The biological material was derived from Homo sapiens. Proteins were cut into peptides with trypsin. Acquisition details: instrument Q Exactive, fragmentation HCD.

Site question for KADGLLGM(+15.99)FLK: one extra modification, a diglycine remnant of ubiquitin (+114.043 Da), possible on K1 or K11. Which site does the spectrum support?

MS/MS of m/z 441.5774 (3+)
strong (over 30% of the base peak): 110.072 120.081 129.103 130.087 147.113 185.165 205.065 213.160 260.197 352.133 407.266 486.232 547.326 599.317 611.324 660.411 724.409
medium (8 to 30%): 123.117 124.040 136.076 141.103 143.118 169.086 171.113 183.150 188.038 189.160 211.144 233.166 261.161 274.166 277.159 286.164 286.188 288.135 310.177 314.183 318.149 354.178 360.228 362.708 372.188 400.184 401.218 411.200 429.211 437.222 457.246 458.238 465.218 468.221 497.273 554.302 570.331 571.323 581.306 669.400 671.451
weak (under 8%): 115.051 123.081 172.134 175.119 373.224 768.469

The site turns out to be K1: K(+114.04)ADGLLGM(+15.99)FLK. Fits K1, not K11: y1 at 147.113, b5 at 599.317 and y5 at 611.324.

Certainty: 99%
Fragment ions:
  147.113 y1 +K
  260.197 y2 +L
  407.266 y3 +F
  554.302 y4 +M(+15.99)
  611.324 y5 +G
  724.409 y6 +L
  362.708 y6^2
  314.183 b2 +K(+114.04)A
  429.211 b3 +D
  486.232 b4 +G
  599.317 b5 +L
  129.103 y1-H2O
  130.087 y1-NH3
  547.326 y5-CH4SO
  660.411 y6-CH4SO
  411.200 b3-H2O
  468.221 b4-H2O
  581.306 b5-H2O
  286.188 a2
  401.218 a3
  458.238 a4
  571.323 a5
  143.118 internal-GL-CO
  171.113 internal-GL
  205.065 internal-GM(+15.99)
  233.166 internal-FL-CO
  261.161 internal-FL
  318.149 internal-LGM(+15.99)
  352.133 internal-GM(+15.99)F
  465.218 internal-LGM(+15.99)F
  120.081 immonium F